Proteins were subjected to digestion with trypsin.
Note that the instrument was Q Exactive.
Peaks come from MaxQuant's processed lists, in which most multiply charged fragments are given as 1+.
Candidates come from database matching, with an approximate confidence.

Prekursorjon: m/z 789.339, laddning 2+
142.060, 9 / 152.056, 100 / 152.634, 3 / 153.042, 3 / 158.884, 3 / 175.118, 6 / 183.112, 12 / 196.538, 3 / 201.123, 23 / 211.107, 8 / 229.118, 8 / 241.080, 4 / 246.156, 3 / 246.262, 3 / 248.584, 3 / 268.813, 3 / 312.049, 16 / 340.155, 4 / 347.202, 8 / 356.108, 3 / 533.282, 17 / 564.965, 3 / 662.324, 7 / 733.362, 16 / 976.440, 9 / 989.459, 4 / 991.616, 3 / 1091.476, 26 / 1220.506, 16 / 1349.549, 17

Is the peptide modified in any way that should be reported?
The answer is no.

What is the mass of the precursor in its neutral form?
1576.663 Da, where the mass equals 2 times (m/z − 1.00728).

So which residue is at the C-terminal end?
That is arginine (R).

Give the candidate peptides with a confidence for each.
EVEEDDQAEWTAR
Match probability: 99%

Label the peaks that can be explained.
1091.476  y9
201.123  a2
1349.549  y11
533.282  y4
733.362  y6
1220.506  y10
976.440  y8
347.202  y3
229.118  b2
211.107  b2-H2O
662.324  y5
175.118  y1
340.155  b3-H2O
246.156  y2